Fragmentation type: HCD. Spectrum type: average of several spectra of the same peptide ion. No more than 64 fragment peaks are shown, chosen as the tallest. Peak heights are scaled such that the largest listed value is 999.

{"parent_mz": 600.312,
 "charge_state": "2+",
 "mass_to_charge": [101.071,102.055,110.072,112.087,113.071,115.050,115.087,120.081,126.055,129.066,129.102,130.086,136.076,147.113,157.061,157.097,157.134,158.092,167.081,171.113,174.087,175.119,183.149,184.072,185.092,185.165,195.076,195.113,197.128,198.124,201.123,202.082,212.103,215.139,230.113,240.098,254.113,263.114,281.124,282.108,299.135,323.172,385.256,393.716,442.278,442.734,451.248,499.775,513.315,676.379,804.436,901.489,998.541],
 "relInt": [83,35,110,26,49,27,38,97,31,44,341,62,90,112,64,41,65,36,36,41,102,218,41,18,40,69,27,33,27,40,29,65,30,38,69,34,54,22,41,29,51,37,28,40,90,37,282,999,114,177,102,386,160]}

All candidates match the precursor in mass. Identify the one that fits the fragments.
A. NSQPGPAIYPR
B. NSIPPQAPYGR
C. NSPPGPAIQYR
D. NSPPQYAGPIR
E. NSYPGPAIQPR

Answer: D
Per candidate, the matched b and y ions number 4 for A, 4 for B, 8 for C, 12 for D and 5 for E.

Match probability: 99%
Assignments: 101.071 Imm-Q; 112.087 Imm-R-NH3; 129.066 AG internal; 136.076 Imm-Y; 157.097 SP-CO internal; 158.092 y1-NH3; 167.081 SP-H2O internal; 174.087 a2; 175.119 y1; 184.072 b2-H2O; 185.092 SP internal; 195.113 PP internal; 202.082 b2; 281.124 b3-H2O; 282.108 b3-NH3; 299.135 b3; 323.172 PPQ internal; 385.256 y3; 442.278 y4; 442.734 y8-NH3 2+; 451.248 y8 2+; 499.775 y9 2+; 513.315 y5; 676.379 y6; 804.436 y7; 901.489 y8; 998.541 y9